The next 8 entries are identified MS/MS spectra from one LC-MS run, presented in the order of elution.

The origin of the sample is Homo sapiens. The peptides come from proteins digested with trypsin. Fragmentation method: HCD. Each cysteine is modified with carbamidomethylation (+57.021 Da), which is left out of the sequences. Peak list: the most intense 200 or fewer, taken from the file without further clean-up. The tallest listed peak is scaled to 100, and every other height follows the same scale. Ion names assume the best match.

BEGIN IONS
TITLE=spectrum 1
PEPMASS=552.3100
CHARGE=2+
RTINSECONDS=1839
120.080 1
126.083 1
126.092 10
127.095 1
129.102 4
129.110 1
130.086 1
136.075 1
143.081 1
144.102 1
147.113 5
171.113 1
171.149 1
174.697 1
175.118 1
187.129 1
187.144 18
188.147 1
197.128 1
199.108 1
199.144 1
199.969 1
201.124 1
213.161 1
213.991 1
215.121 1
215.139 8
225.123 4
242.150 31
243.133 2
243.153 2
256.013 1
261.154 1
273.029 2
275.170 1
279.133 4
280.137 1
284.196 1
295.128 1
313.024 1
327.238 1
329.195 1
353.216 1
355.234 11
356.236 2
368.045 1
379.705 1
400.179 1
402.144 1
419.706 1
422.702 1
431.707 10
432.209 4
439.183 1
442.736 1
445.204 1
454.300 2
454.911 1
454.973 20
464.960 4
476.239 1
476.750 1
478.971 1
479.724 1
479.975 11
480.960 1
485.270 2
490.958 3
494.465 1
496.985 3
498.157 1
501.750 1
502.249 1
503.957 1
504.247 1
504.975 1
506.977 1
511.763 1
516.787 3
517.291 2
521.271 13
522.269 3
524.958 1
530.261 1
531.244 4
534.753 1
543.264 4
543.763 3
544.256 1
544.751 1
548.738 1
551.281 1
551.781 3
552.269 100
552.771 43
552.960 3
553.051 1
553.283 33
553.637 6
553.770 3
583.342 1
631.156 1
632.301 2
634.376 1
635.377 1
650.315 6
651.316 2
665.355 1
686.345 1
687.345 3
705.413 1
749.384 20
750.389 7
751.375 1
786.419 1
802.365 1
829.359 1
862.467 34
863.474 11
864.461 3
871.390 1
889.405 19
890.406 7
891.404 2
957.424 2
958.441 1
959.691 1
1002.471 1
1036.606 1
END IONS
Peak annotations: 147.113 = y1 +K, 261.154 = y2 +N, 521.271 = y4 +PY, 650.315 = y5 +E, 749.384 = y6 +V, 862.467 = y7 +I, 242.150 = b2 +[Acetyl]-AK, 355.234 = b3 +I, 454.300 = b4 +V, 583.342 = b5 +E, 129.102 = y1-H2O, 130.086 = y1-NH3, 504.247 = y4-NH3, 632.301 = y5-H2O, 225.123 = b2-NH3, 327.238 = a3, 213.161 = int IV, 136.075 = imm. Y, 243.153 = b2+i, 356.236 = b3+i, 651.316 = y5+i, 750.389 = y6+i, 863.474 = y7+i
Potential peptides:
1) [Acetyl]-AKIVEPYNK [0.85]
2) AK[Acetyl]IVEPYNK [0.10]
Modifications: acetylation on the N-terminus | Bonds covered: 6 of 8 | Taxon: Homo sapiens | Measured neutral mass: 1102.605 Da

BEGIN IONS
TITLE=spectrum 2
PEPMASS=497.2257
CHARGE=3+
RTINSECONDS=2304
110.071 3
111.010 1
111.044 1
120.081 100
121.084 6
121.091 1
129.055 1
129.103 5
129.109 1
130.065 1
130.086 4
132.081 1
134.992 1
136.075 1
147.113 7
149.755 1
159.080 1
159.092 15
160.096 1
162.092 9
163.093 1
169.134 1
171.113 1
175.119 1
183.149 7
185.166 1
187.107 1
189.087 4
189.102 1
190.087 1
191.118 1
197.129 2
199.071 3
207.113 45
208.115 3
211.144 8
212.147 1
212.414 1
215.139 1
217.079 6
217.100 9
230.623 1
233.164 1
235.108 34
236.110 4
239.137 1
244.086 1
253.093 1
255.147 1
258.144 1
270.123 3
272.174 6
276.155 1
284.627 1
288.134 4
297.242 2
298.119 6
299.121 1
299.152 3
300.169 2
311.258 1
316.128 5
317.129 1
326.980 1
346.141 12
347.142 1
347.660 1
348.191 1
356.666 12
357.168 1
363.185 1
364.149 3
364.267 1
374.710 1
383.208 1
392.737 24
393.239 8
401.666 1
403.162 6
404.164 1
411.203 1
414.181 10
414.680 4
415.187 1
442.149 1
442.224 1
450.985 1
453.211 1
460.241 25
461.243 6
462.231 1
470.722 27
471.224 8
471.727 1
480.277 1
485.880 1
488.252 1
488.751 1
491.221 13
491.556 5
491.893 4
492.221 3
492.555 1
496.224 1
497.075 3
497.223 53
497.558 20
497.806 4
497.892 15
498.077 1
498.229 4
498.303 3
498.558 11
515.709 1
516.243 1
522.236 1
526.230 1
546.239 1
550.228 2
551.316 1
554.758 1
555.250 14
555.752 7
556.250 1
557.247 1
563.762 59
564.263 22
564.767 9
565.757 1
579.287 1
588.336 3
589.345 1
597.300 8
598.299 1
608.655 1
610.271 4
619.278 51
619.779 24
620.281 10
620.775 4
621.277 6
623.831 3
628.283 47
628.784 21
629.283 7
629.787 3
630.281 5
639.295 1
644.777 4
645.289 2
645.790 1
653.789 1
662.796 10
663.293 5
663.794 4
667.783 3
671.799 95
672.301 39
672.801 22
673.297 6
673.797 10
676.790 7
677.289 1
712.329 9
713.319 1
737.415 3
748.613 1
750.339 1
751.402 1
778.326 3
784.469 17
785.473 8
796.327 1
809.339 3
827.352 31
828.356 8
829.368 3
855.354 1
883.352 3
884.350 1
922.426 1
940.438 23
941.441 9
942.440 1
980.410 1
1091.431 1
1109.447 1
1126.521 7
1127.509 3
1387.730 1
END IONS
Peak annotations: 147.113 = y1 +K, 276.155 = y2 +E, 363.185 = y3 +S, 460.241 = y4 +P, 230.623 = y4^2, 597.300 = y5 +H, 299.152 = y5^2, 712.329 = y6 +D, 356.666 = y6^2, 827.352 = y7 +D, 414.181 = y7^2, 940.438 = y8 +L, 470.722 = y8^2, 1126.521 = y9 +W, 563.762 = y9^2, 628.283 = y10^2 +Q[Deamidated], 671.799 = y11^2 +S, 235.108 = b2 +FS, 364.149 = b3 +Q[Deamidated], 550.228 = b4 +W, 129.103 = y1-H2O, 130.086 = y1-NH3, 258.144 = y2-H2O, 579.287 = y5-H2O, 347.660 = y6-H2O^2, 809.339 = y7-H2O, 922.426 = y8-H2O, 554.758 = y9-H2O^2, 555.250 = y9-NH3^2, 619.278 = y10-H2O^2, 662.796 = y11-H2O^2, 217.100 = b2-H2O, 346.141 = b3-H2O, 207.113 = a2, 522.236 = a4, 491.221 = prec-H2O^3, 497.223 = prec^3, 253.093 = int DH, 272.174 = int WL-CO, 288.134 = int Q[Deamidated]W-CO, 300.169 = int WL, 316.128 = int Q[Deamidated]W, 403.162 = int SQ[Deamidated]W, 516.243 = int SQ[Deamidated]WL, 110.071 = imm. H, 120.081 = imm. F, 159.092 = imm. W, 121.084 = imm. F+i, 160.096 = imm. W+i, 208.115 = a2+i, 236.110 = b2+i, 317.129 = int Q[Deamidated]W+i, 347.142 = b3-H2O+i, 357.168 = y6^2+i, 404.164 = int SQ[Deamidated]W+i, 414.680 = y7^2+i, 461.243 = y4+i, 471.224 = y8^2+i, 471.727 = y8^2+2i, 491.556 = prec-H2O^3+i, 491.893 = prec-H2O^3+2i, 497.558 = prec^3+i, 497.892 = prec^3+2i, 498.229 = prec^3+3i, 555.752 = y9-NH3^2+i, 556.250 = y9-NH3^2+2i, 564.263 = y9^2+i, 564.767 = y9^2+2i, 598.299 = y5+i, 619.779 = y10-H2O^2+i, 620.281 = y10-H2O^2+2i, 628.784 = y10^2+i, 629.283 = y10^2+2i, 629.787 = y10^2+3i, 663.293 = y11-H2O^2+i, 663.794 = y11-H2O^2+2i, 672.301 = y11^2+i, 672.801 = y11^2+2i, 673.297 = y11^2+3i, 828.356 = y7+i, 941.441 = y8+i, 942.440 = y8+2i
Potential peptides:
1) FSQ[Deamidated]WLDDHPSEK [0.99]
Modifications: deamidation on Q3 | Bonds covered: 11 of 11 | Taxon: Homo sapiens | Measured neutral mass: 1488.655 Da

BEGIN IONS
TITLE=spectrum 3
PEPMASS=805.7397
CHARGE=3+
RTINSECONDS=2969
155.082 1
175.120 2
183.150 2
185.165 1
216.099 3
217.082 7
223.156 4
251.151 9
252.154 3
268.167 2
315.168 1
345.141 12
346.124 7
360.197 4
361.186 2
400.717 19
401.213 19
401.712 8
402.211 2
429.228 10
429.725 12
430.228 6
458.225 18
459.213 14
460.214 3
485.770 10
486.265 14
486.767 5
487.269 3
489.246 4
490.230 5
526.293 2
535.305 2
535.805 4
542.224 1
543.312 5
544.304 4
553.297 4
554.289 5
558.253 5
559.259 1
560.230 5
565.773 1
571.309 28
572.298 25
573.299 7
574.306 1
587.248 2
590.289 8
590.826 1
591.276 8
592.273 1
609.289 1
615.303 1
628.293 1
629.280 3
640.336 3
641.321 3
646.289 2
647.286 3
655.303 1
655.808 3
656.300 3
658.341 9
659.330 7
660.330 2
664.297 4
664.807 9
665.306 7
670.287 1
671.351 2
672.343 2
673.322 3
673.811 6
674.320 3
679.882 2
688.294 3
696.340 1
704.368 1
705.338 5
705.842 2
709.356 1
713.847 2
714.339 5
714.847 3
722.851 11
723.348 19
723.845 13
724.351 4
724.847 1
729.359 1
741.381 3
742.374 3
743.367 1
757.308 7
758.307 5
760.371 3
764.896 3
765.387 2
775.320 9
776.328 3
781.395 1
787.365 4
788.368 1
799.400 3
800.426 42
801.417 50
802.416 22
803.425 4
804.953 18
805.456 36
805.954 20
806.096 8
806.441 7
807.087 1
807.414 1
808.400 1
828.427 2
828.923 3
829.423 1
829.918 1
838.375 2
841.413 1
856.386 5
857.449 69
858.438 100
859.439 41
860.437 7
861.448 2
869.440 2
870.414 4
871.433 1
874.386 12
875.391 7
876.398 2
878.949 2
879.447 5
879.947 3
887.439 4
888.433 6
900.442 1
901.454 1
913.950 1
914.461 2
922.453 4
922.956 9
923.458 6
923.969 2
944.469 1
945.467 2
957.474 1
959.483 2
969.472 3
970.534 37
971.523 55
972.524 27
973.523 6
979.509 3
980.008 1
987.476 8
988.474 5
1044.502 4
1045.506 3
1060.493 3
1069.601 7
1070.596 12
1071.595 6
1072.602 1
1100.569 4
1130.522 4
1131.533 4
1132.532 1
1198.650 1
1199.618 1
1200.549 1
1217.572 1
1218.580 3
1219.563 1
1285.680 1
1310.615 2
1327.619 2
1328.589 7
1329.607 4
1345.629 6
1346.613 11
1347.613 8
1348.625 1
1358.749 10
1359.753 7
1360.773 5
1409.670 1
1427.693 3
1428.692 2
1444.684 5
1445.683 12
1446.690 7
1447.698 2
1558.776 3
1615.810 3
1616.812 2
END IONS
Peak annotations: 175.120 = y1 +R, 360.197 = y3 +GQ, 489.246 = y4 +E, 590.289 = y5 +T, 800.426 = y7 +PL, 400.717 = y7^2, 857.449 = y8 +G, 429.228 = y8^2, 970.534 = y9 +I, 485.770 = y9^2, 1069.601 = y10 +V, 535.305 = y10^2, 828.923 = y16^2, 879.447 = y17^2 +T, 922.956 = y18^2 +S, 979.509 = y19^2 +L, 217.082 = b2 +SE, 345.141 = b3 +Q, 458.225 = b4 +L, 571.309 = b5 +L, 658.341 = b6 +S, 888.433 = b8 +TQ[Deamidated], 1060.493 = b10 +GD, 1131.533 = b11 +A, 1346.613 = b13 +SQ, 1445.683 = b14 +V, 1558.776 = b15 +I, 526.293 = y10-H2O^2, 590.826 = y11-NH3^2, 913.950 = y18-H2O^2, 553.297 = b5-H2O, 554.289 = b5-NH3, 640.336 = b6-H2O, 641.321 = b6-NH3, 741.381 = b7-H2O, 870.414 = b8-H2O, 1200.549 = b12-H2O, 1328.589 = b13-H2O, 430.228 = a4, 543.312 = a5, 860.437 = a8, 155.082 = int GP, 216.099 = int SQ, 268.167 = int IGP, 315.168 = int SQV, 829.423 = y16^2+i, 829.918 = y16^2+2i, 861.448 = a8+i, 879.947 = y17^2+i, 923.458 = y18^2+i, 980.008 = y19^2+i, 1132.532 = b11+i, 1347.613 = b13+i, 1348.625 = b13+2i, 1446.690 = b14+i, 1447.698 = b14+2i
Potential peptides:
1) SEQLLSTQ[Deamidated]GDASQVIGPLTEGQR [0.95]
Modifications: deamidation on Q8 | Bonds covered: 17 of 22 | Taxon: Homo sapiens | Measured neutral mass: 2414.197 Da

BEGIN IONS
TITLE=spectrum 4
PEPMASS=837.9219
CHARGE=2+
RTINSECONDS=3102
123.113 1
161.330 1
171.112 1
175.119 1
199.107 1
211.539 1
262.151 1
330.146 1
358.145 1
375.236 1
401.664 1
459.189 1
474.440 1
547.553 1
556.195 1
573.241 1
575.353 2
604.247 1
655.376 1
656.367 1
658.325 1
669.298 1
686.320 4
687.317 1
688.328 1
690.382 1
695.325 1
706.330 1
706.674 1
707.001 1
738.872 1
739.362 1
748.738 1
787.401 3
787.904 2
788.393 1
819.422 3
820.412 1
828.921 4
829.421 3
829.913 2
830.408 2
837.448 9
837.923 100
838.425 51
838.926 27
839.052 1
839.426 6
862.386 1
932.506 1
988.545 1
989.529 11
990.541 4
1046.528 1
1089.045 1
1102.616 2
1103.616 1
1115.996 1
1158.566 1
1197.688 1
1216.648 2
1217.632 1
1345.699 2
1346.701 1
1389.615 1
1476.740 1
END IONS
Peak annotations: 175.119 = y1 +R, 262.151 = y2 +S, 375.236 = y3 +L, 575.353 = y5 +SL, 690.382 = y6 +D, 819.422 = y7 +Q[Deamidated], 932.506 = y8 +L, 989.529 = y9 +G, 1102.616 = y10 +I, 1216.648 = y11 +N, 1345.699 = y12 +E, 1476.740 = y13 +M, 738.872 = y13^2, 787.401 = y14^2 +P, 199.107 = b2 +TP, 330.146 = b3 +M, 459.189 = b4 +E, 573.241 = b5 +N, 686.320 = b6 +I, 669.298 = b6-NH3, 171.112 = a2, 658.325 = a6, 828.921 = prec-H2O^2, 837.923 = prec^2, 358.145 = int PME, 687.317 = b6+i, 787.904 = y14^2+i, 829.421 = prec-H2O^2+i, 838.425 = prec^2+i, 838.926 = prec^2+2i, 839.426 = prec^2+3i, 990.541 = y9+i, 1103.616 = y10+i, 1346.701 = y12+i
Potential peptides:
1) TPMENIGLQ[Deamidated]DSLLSR [0.99]
Modifications: deamidation on Q9 | Bonds covered: 13 of 14 | Taxon: Homo sapiens | Measured neutral mass: 1673.829 Da

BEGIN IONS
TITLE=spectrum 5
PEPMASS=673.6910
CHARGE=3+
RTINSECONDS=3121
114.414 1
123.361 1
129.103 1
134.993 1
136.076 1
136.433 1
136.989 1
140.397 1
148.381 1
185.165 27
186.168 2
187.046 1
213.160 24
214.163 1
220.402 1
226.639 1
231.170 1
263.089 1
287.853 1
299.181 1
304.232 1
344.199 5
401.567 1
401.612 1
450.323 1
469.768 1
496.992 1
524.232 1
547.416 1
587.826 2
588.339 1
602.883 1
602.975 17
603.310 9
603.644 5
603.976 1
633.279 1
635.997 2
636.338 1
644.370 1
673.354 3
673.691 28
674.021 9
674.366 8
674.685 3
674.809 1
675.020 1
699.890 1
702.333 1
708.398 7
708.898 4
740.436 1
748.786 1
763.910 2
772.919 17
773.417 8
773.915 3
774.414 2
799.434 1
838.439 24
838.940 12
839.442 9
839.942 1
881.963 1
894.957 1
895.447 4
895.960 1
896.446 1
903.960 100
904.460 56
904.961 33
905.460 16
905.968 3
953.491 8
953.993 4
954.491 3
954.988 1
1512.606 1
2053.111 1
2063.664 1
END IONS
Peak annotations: 587.826 = y10^2, 644.370 = y11^2 +I, 708.398 = y12^2 +Q, 772.919 = y13^2 +E, 838.439 = y14^2 +M, 903.960 = y15^2 +M, 602.975 = y15^3, 953.491 = y16^2 +V, 635.997 = y16^3, 213.160 = b2 +LV, 344.199 = b3 +M, 129.103 = y1-H2O, 699.890 = y12-NH3^2, 763.910 = y13-H2O^2, 894.957 = y15-H2O^2, 895.447 = y15-NH3^2, 185.165 = a2, 673.691 = prec^3, 263.089 = int MM, 186.168 = a2+i, 214.163 = b2+i, 603.310 = y15^3+i, 603.644 = y15^3+2i, 603.976 = y15^3+3i, 674.021 = prec^3+i, 708.898 = y12^2+i, 773.417 = y13^2+i, 773.915 = y13^2+2i, 774.414 = y13^2+3i, 838.940 = y14^2+i, 839.442 = y14^2+2i, 839.942 = y14^2+3i, 904.460 = y15^2+i, 904.961 = y15^2+2i, 905.460 = y15^2+3i, 953.993 = y16^2+i, 954.491 = y16^2+2i, 954.988 = y16^2+3i
Potential peptides:
1) LVMMEQIAQSLKDEQKK [0.90]
Modifications: none | Bonds covered: 7 of 16 | Taxon: Homo sapiens | Measured neutral mass: 2018.051 Da

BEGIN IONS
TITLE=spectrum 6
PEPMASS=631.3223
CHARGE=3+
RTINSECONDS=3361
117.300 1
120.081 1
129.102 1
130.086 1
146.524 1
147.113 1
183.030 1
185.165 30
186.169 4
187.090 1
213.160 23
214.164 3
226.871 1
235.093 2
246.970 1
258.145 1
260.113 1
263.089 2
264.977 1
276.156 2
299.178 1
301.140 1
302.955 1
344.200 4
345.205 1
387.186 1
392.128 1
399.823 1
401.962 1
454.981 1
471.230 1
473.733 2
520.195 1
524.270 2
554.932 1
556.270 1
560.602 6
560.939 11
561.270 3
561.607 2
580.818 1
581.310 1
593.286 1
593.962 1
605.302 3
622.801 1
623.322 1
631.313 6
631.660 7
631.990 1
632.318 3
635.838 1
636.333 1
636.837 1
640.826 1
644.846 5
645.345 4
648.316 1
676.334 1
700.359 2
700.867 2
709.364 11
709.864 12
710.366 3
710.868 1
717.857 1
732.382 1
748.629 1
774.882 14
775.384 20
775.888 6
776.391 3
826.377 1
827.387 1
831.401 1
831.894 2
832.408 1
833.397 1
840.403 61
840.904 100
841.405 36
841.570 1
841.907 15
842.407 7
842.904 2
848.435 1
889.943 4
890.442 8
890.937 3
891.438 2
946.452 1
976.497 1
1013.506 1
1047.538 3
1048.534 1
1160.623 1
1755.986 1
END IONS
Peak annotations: 147.113 = y1 +K, 276.156 = y2 +Q[Deamidated], 648.316 = y5 +KDE, 848.435 = y7 +SL, 976.497 = y8 +Q, 1047.538 = y9 +A, 524.270 = y9^2, 1160.623 = y10 +I, 580.818 = y10^2, 644.846 = y11^2 +Q, 709.364 = y12^2 +E, 774.882 = y13^2 +M, 840.403 = y14^2 +M, 560.602 = y14^3, 889.943 = y15^2 +V, 213.160 = b2 +LV, 344.200 = b3 +M, 129.102 = y1-H2O, 130.086 = y1-NH3, 258.145 = y2-H2O, 387.186 = y3-H2O, 831.401 = y7-NH3, 635.838 = y11-H2O^2, 636.333 = y11-NH3^2, 700.359 = y12-H2O^2, 831.894 = y14-NH3^2, 185.165 = a2, 235.093 = int MM-CO, 263.089 = int MM, 186.169 = a2+i, 214.164 = b2+i, 345.205 = b3+i, 560.939 = y14^3+i, 561.270 = y14^3+2i, 561.607 = y14^3+3i, 636.837 = y11-NH3^2+i, 645.345 = y11^2+i, 700.867 = y12-H2O^2+i, 709.864 = y12^2+i, 710.366 = y12^2+2i, 710.868 = y12^2+3i, 775.384 = y13^2+i, 775.888 = y13^2+2i, 776.391 = y13^2+3i, 832.408 = y7-NH3+i, 840.904 = y14^2+i, 841.405 = y14^2+2i, 841.907 = y14^2+3i, 890.442 = y15^2+i, 890.937 = y15^2+2i, 891.438 = y15^2+3i, 1048.534 = y9+i
Potential peptides:
1) LVMMEQIAQSLKDEQ[Deamidated]K [0.98]
Modifications: deamidation on Q15 | Bonds covered: 12 of 15 | Taxon: Homo sapiens | Measured neutral mass: 1890.945 Da

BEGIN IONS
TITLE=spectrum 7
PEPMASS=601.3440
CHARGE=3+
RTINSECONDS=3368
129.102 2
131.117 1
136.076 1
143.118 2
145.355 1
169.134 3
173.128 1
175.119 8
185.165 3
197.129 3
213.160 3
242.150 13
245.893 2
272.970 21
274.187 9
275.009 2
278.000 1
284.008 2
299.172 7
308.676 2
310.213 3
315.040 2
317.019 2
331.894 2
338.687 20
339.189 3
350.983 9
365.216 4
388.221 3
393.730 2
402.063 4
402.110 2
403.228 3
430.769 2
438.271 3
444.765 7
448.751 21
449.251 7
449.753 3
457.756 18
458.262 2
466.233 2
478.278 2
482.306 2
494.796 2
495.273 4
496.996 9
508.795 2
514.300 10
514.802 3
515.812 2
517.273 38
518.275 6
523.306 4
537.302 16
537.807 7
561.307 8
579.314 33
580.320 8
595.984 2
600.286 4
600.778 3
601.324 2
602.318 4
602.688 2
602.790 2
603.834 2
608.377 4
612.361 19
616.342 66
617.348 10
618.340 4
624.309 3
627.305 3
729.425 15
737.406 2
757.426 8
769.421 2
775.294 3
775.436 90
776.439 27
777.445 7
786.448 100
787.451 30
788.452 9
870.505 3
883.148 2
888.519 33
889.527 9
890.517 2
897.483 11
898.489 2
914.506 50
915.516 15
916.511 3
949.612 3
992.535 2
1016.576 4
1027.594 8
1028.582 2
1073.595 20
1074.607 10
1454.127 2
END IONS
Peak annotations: 175.119 = y1 +R, 274.187 = y2 +V, 403.228 = y3 +E, 517.273 = y4 +N, 616.342 = y5 +V, 308.676 = y5^2, 729.425 = y6 +I, 365.216 = y6^2, 786.448 = y7 +G, 393.730 = y7^2, 914.506 = y8 +Q, 457.756 = y8^2, 1027.594 = y9 +I, 514.300 = y9^2, 612.361 = y11^2 +PV, 466.233 = b4, 579.314 = b5 +I, 338.687 = b6^2 +P, 775.436 = b7 +V, 388.221 = b7^2, 888.519 = b8 +I, 444.765 = b8^2, 1016.576 = b9 +Q, 508.795 = b9^2, 1073.595 = b10 +G, 537.302 = b10^2, 769.421 = y7-NH3, 897.483 = y8-NH3, 448.751 = y8-H2O^2, 561.307 = b5-H2O, 757.426 = b7-H2O, 870.505 = b8-H2O, 169.134 = int PV-CO, 185.165 = int VI-CO, 197.129 = int PV, 213.160 = int VI, 242.150 = int IQ, 299.172 = int IQG, 310.213 = int IPV, 438.271 = int PVIQ, 608.377 = int PVIQGI, 136.076 = imm. Y, 339.189 = b6^2+i, 449.251 = y8-H2O^2+i, 449.753 = y8-H2O^2+2i, 458.262 = y8^2+i, 514.802 = y9^2+i, 518.275 = y4+i, 537.807 = b10^2+i, 580.320 = b5+i, 617.348 = y5+i, 776.439 = b7+i, 777.445 = b7+2i, 787.451 = y7+i, 788.452 = y7+2i, 889.527 = b8+i, 898.489 = y8-NH3+i, 915.516 = y8+i, 1074.607 = b10+i
Potential peptides:
1) KYSSIPVIQGIVNEVR [0.99]
Modifications: none | Bonds covered: 12 of 15 | Taxon: Homo sapiens | Measured neutral mass: 1801.010 Da

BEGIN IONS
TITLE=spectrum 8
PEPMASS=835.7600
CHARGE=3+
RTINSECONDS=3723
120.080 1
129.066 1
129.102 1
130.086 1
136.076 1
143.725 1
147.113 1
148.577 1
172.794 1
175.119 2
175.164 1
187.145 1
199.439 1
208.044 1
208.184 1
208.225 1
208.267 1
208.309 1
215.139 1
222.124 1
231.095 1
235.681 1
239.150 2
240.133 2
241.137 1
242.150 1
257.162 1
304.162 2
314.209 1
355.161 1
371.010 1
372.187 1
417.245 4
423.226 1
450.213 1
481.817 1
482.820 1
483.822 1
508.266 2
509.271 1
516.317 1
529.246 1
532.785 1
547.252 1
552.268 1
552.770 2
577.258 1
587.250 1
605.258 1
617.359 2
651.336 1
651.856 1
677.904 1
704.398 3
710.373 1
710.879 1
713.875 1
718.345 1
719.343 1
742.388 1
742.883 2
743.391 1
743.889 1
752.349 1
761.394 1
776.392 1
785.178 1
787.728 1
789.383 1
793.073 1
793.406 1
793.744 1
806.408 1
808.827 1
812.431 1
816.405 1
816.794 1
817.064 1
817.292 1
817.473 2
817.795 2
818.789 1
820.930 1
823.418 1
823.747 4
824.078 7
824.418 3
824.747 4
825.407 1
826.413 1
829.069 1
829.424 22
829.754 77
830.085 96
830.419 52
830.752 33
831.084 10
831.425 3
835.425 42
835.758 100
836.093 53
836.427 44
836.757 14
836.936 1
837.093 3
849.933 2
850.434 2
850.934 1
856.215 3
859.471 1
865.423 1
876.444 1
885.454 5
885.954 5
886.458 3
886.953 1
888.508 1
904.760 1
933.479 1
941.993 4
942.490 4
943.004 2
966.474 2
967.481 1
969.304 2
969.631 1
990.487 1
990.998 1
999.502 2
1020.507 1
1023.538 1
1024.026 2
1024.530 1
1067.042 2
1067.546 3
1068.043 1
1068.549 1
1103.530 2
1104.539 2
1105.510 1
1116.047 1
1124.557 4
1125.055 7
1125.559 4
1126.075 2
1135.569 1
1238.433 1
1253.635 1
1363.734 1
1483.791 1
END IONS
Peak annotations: 175.119 = y1 +R, 508.266 = y3 +FW, 865.423 = y6 +IED, 966.474 = y7 +T, 1103.530 = y8 +H, 552.268 = y8^2, 713.875 = y11^2 +PLL, 742.388 = y12^2 +G, 849.933 = y14^2 +SQ, 885.454 = y15^2 +A, 941.993 = y16^2 +I, 1067.042 = y18^2 +SY, 1124.557 = y19^2 +D, 257.162 = b2 +QK, 372.187 = b3 +D, 806.408 = b7, 876.444 = y15-H2O^2, 933.479 = y16-NH3^2, 1116.047 = y19-NH3^2, 239.150 = b2-H2O, 240.133 = b2-NH3, 120.080 = b2-H2O^2, 355.161 = b3-NH3, 605.258 = b5-NH3, 718.345 = b6-NH3, 789.383 = b7-NH3, 761.394 = b14-NH3^2, 990.487 = b18-NH3^2, 829.424 = prec-H2O^3, 829.754 = prec-NH3^3, 835.425 = prec^3, 187.145 = int TI-CO, 215.139 = int TI, 136.076 = imm. Y, 241.137 = b2-NH3+i, 509.271 = y3+i, 552.770 = y8^2+i, 719.343 = b6-NH3+i, 742.883 = y12^2+i, 743.391 = y12^2+2i, 743.889 = y12^2+3i, 830.085 = prec-NH3^3+i, 830.419 = prec-NH3^3+2i, 830.752 = prec-NH3^3+3i, 835.758 = prec^3+i, 836.093 = prec^3+2i, 836.427 = prec^3+3i, 850.434 = y14^2+i, 850.934 = y14^2+2i, 885.954 = y15^2+i, 886.458 = y15^2+2i, 886.953 = y15^2+3i, 942.490 = y16^2+i, 967.481 = y7+i, 1067.546 = y18^2+i, 1068.043 = y18^2+2i, 1068.549 = y18^2+3i, 1104.539 = y8+i, 1125.055 = y19^2+i, 1125.559 = y19^2+2i
Potential peptides:
1) QKDSYIASQGPLLHTIEDFWR with an M+1 precursor [0.90]
Modifications: none | Bonds covered: 12 of 20 | Taxon: Homo sapiens | Measured neutral mass: 2504.258 Da (M+1 peak)